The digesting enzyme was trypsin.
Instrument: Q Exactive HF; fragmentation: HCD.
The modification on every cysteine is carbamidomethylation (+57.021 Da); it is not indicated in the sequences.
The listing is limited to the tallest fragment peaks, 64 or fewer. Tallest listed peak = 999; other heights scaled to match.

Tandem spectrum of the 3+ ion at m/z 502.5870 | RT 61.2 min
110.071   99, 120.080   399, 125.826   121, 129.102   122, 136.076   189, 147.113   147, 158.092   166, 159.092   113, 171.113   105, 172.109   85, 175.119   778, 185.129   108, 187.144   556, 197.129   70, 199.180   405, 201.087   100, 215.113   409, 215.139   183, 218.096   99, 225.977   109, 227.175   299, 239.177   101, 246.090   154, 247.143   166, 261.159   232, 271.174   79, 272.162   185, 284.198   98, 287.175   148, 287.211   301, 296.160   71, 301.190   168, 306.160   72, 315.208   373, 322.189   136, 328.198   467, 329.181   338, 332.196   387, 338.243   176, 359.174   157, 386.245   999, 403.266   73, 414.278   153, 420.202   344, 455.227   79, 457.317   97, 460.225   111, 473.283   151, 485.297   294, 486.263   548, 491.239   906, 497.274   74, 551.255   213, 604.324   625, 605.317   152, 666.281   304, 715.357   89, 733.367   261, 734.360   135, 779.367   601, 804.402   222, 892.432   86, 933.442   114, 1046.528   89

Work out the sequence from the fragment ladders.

Precursor m/z 502.5870, charge 3+, neutral mass 1504.739 Da.

y fragments, read from the C-terminus, starting with one water and one proton (19.018):
y1 175.119: +156.101 = R
y2 306.160: +131.041 = M
y3 420.202: +114.042 = N
y4 491.239: +71.037 = A
y5 604.324: +113.085 = L/I
y6 733.367: +129.043 = E
y7 804.402: +71.035 = A
y8 933.442: +129.040 = E
y9 1046.528: +113.086 = L/I
Subtracting the last y ion from MH+: 459.22 = a gap that this step does not resolve

b ions: N-terminus first, starting mass one proton (1.007):
b2 215.139: +214.132 = a gap (could be L/I + T, in either order)
b3 329.181: +114.042 = N
b4 460.225: +131.044 = M

Sequence with mass gaps: [214.132]NMLEAELANMR. Mass does not tell L from I, so L stands for either.

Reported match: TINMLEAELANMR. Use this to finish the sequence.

214.132 = TI (calculated 214.132)
Whole peptide: calculated 1504.738 Da, measured 1504.739.

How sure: very strong, 99%
Matched peaks:
175.12 y1
306.16 y2
420.20 y3
491.24 y4
604.32 y5
733.37 y6
804.40 y7
933.44 y8
1046.53 y9
215.14 b2
329.18 b3
460.23 b4
158.09 y1-NH3
715.36 y6-H2O
197.13 b2-H2O
187.14 a2
301.19 a3
359.17 internal INM